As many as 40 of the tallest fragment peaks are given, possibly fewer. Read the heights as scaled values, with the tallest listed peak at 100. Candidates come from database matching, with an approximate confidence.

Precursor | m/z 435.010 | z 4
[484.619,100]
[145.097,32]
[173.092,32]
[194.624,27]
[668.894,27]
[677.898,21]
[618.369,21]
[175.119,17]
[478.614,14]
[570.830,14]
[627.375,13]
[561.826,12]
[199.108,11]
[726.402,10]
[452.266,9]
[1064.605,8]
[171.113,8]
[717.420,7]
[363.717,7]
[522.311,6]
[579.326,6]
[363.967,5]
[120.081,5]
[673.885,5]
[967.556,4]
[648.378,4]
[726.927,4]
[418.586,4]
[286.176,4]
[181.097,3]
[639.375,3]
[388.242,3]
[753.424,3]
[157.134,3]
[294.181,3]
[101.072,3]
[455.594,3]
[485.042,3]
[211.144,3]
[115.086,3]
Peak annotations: 175.12 is y1, 388.24 is y3, 194.62 is y3^2, 570.83 is y10^2, 627.38 is y11^2, 418.59 is y11^3, 677.90 is y12^2, 452.27 is y12^3, 484.62 is y13^3, 363.72 is y13^4, 522.31 is y14^3, 173.09 is b2, 286.18 is b3, 561.83 is y10-H2O^2, 618.37 is y11-H2O^2, 668.89 is y12-H2O^2, 717.42 is y13-H2O^2, 145.10 is a2, 171.11 is int(IG), 181.10 is int(PT-H2O), 199.11 is int(PT), 211.14 is int(LP), 363.97 is y13^4 M+1
Possible sequences: {"TALPTIGIRPTIDGRR": "strong"}
Formula: C75H133N25O22
Bond coverage: 7 of 15
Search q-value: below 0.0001
Protein: L-fucose isomerase (fucI, B2UN39)
Protein positions: 3-18
Precursor neutral mass: 1736.011 Da

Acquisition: The sample originates from Akkermansia muciniphila ATCC BAA-835. Conditions of this sample: strain: MucT (ATCC BAA-835); material: cells; medium: basal medium; treatment: vehicle control; time: 12 h. The digest was prepared with trypsin. Data were collected with HCD fragmentation on Orbitrap Exploris 480.